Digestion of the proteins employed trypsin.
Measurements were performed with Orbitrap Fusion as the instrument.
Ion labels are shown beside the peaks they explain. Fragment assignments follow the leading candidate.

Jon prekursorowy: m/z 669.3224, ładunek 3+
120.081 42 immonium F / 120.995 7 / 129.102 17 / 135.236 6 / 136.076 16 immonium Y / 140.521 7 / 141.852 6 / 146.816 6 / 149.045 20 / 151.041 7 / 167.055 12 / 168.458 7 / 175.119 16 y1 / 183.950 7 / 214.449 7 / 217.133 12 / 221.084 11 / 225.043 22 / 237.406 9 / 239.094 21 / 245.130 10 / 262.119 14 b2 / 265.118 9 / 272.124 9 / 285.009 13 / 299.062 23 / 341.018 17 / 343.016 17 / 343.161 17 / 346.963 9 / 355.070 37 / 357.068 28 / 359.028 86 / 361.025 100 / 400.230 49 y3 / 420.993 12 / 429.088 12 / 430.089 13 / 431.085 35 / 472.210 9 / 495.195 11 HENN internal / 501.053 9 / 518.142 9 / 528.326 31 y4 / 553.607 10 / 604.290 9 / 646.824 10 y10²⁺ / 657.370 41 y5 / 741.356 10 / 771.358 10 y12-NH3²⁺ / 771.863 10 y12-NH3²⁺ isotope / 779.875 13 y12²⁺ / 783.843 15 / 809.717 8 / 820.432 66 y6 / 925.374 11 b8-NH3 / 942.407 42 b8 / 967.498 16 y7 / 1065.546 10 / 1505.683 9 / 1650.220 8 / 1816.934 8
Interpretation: FNSVHENNPFYEKPQR (confidence 99%)
Modified residues: none | Formula: C90H128N26O27 | Mass error: +0.6 ppm